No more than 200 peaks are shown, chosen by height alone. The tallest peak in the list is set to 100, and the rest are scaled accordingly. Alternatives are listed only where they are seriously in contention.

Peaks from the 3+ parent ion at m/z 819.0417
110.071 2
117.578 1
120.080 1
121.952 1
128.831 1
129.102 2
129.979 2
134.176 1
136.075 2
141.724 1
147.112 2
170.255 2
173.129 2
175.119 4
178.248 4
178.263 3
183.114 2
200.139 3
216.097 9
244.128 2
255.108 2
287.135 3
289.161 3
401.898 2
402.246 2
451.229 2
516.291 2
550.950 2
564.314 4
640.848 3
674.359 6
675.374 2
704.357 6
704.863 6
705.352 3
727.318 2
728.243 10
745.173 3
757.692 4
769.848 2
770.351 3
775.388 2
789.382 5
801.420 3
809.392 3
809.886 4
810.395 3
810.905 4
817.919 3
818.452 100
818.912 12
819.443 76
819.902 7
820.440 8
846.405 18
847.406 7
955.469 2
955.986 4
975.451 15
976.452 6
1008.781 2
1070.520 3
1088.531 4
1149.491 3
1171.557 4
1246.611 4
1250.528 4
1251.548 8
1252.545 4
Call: SQANSFSNASNTGTLEGDSANLNR (very high)
Modifications: none; Monoisotopic mass: 2454.1007 Da; Error: +1.0 ppm; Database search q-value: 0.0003; Measured neutral mass: 2454.103 Da
Explained peaks: y_1 at 175.119, y_2 at 289.161, y_3 at 402.246, y_4 at 516.291, y_6 at 674.359, y_7 at 789.382, y_8 at 846.405, y_9 at 975.451, y_10 at 1088.531, y_12 at 1246.611, b_2 at 216.097, b_3 at 287.135, y_10-H2O at 1070.520, y_11-H2O at 1171.557, immonium F at 120.080, y_8 iso1 at 847.406, y_9 iso1 at 976.452

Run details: Peptides were generated by digestion with trypsin. Fragmentation used: HCD.